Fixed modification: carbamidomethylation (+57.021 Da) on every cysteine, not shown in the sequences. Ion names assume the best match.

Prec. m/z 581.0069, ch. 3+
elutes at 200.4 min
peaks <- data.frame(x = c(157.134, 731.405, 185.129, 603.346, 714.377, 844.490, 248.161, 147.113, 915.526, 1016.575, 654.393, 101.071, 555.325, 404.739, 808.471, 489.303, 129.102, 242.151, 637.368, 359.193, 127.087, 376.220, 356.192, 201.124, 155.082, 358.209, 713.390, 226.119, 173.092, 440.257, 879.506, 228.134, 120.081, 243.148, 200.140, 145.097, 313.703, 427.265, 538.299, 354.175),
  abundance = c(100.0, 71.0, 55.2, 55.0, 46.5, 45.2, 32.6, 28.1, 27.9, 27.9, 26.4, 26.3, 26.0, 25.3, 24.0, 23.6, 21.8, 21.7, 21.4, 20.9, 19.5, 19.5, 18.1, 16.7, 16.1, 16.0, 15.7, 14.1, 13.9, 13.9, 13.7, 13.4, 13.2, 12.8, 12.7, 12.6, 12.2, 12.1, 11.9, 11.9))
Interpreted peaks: {"101.071": "imm. Q", "129.102": "y1-H2O", "145.097": "internal AT-CO", "147.113": "y1", "155.082": "internal AT-H2O", "157.134": "internal LA-CO", "173.092": "internal AT", "185.129": "internal LA", "200.140": "a2", "228.134": "b2", "242.151": "internal LQ", "248.161": "y2", "356.192": "internal LQN", "358.209": "y3-H2O", "359.193": "y3-NH3", "376.220": "y3", "404.739": "b8-H2O^2", "427.265": "b4", "440.257": "b9-H2O^2", "489.303": "y4", "538.299": "b5-NH3", "555.325": "b5", "603.346": "y5", "637.368": "b6-NH3", "654.393": "b6", "713.390": "y6-H2O", "714.377": "y6-NH3", "731.405": "y6", "808.471": "b8-H2O", "844.490": "y7", "879.506": "b9-H2O", "915.526": "y8", "1016.575": "y9"}
First choice: (carb)-ALAKQVATALQNLQTK
Posterior probability: 0.99
Monoisotopic mass: 1739.9894 Da
Matched intensity: 90%
Cleavages seen: 13 of 15
Source protein: Vinculin (VCL, P18206)
Organism: Homo sapiens
Observed mass: 1739.999 Da
Order not shown by the fragments: A1-L2, A3-K4

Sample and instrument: The specimen is from Homo sapiens. The protease here was trypsin. MS2 fragmentation method: HCD.